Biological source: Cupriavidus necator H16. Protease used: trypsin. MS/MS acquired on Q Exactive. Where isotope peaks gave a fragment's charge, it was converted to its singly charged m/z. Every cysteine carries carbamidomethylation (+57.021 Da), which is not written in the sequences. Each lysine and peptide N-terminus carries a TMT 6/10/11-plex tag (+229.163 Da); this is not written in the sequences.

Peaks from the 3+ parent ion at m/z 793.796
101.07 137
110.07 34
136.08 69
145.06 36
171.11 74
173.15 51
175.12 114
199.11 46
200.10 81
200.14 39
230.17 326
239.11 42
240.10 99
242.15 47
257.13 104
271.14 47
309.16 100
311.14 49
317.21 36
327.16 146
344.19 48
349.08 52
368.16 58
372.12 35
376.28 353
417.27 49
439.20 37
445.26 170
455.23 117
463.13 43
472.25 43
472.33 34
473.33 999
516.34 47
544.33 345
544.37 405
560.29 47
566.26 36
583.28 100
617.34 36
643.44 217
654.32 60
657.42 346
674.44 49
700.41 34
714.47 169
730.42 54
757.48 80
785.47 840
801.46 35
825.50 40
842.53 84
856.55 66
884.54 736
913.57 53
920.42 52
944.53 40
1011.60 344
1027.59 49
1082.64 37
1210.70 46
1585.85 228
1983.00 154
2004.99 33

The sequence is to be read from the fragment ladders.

The precursor, m/z 793.796 with charge state 3+, has neutral mass 2378.366 Da.

y series, read from the C-terminus, starting from water plus a proton (19.018):
y1 376.28: +357.26 = K(+229.16)
y2 473.33: +97.05 = P
y3 544.37: +71.04 = A
y4 643.44: +99.07 = V
y5 714.47: +71.03 = A
y6 842.53: +128.06 = Q
y7 913.57: +71.04 = A
From the last y ion to the intact peptide (MH+): 1465.80 = a gap that this step does not resolve

b series from the N-terminal end, starting value H+ (1.007):
b1 317.21: +316.20 = S with the terminal +229.16
b? 445.26: +128.05 = a gap (could be Q, or A + G, in either order)
b? 544.33: +99.07 = V
b? 657.42: +113.09 = L/I
b? 785.47: +128.05 = Q
b? 884.54: +99.07 = V
b? 1082.64: +198.10 = a gap (could be P + T, in either order)
b? 1210.70: +128.06 = Q

Between the cleavages of b 1210.70 and y 913.57, by the precursor mass: 256.11 = tentatively Q + Q

From these steps alone: S<128.05>VLQV<198.10>Q<256.11>AQAVAPK. L = Leu or Ile.

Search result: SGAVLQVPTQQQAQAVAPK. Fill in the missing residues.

Gap 128.05 -> GA (128.059)
Gap 198.10 -> PT (198.100)
Gap 256.11 -> QQ (256.117)
Its calculated mass is 2378.369 Da, and the precursor gives 2378.366.

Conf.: 99%
Peak labels: 101.07 (Q immonium) | 171.11 (internal-AV) | 199.11 (internal-PT) | 200.10 (internal-QA) | 230.17 (cleaved tag) | 242.15 (internal-LQ) | 257.13 (internal-QQ) | 271.14 (internal-AQA) | 309.16 (internal-PTQ-H2O) | 317.21 (b1) | 327.16 (internal-PTQ) | 376.28 (y1) | 417.27 (a3) | 445.26 (b3) | 455.23 (internal-PTQQ) | 473.33 (y2) | 516.34 (a4) | 544.33 (b4) | 544.37 (y3) | 583.28 (internal-PTQQQ) | 643.44 (y4) | 654.32 (internal-PTQQQA) | 657.42 (b5) | 714.47 (y5) | 757.48 (a6) | 785.47 (b6) | 825.50 (y6-NH3) | 842.53 (y6) | 856.55 (a7) | 884.54 (b7) | 913.57 (y7) | 1082.64 (b9) | 1210.70 (b10)